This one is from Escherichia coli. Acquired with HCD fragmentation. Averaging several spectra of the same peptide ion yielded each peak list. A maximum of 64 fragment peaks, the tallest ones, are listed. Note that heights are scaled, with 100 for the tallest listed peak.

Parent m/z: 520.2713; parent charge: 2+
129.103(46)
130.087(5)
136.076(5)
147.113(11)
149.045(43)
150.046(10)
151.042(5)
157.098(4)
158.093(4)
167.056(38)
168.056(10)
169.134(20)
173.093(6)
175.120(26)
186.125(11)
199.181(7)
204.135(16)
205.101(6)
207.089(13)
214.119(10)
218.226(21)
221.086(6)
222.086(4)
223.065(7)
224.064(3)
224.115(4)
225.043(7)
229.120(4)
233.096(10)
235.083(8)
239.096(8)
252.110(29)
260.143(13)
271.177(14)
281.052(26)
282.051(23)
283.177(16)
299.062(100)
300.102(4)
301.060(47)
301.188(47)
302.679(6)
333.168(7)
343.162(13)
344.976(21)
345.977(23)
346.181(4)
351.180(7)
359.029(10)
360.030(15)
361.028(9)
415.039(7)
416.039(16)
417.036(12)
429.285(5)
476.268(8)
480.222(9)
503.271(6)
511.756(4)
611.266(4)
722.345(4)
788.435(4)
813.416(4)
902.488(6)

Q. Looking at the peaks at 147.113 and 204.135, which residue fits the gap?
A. Taking the difference yields 57.022, in agreement with glycine (G), residue mass 57.021.

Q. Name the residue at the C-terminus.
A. It is lysine (K).

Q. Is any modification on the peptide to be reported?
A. No reportable modification.

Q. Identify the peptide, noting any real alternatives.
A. HNVEMKPGK
Estimated confidence: very strong
Competing matches: none found

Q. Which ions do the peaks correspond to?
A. {"y_1-H2O": 129.103, "y_1-NH3": 130.087, "y_1": 147.113, "y_2-H2O": 186.125, "y_2": 204.135, "a_2": 224.115, "b_2-NH3": 235.083, "b_2": 252.110, "y_3-H2O": 283.177, "y_3": 301.188, "b_3-H2O": 333.168, "b_3": 351.180, "y_4": 429.285, "b_4": 480.222, "precursor-NH3^2+": 511.756, "b_5": 611.266, "y_7": 788.435, "y_8": 902.488}

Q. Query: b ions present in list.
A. b2, b3, b4 and b5.

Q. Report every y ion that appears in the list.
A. y1, y2, y3, y4, y7 and y8.